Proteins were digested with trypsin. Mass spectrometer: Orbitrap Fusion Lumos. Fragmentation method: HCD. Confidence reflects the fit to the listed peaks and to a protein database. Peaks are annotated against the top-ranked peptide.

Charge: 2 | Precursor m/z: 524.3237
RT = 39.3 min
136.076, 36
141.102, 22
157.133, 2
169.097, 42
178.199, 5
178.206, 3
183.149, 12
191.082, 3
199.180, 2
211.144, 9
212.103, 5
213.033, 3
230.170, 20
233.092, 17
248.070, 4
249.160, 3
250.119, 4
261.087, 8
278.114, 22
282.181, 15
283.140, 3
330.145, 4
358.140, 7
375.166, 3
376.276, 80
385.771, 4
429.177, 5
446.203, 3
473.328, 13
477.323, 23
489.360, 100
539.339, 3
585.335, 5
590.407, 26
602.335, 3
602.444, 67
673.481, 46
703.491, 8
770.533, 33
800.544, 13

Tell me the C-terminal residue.
Residue: lysine (K).

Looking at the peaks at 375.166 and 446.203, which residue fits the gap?
Observed 71.037, residue mass 71.037, matched to alanine (A).

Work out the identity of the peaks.
  376.276 y1
  489.360 y2
  602.444 y3
  673.481 y4
  770.533 y5
  385.771 y5^2
  278.114 b2
  375.166 b3
  446.203 b4
  261.087 b2-NH3
  358.140 b3-NH3
  429.177 b4-NH3
  250.119 a2
  141.102 PA-CO internal
  169.097 PA internal
  212.103 NP internal
  282.181 PAI internal
  283.140 NPA internal
  136.076 Y immonium
  230.170 intact tag

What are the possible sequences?
YNPAIIK(+229.16) (0.98)

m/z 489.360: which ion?
The peak at m/z 489.360 is assigned to y2, which represents the last 2 residues (IK), charge 1+.

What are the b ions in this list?
b2, b3 and b4.

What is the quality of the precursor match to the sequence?
The deviation from the calculated m/z of 524.3236 is +0.1 ppm.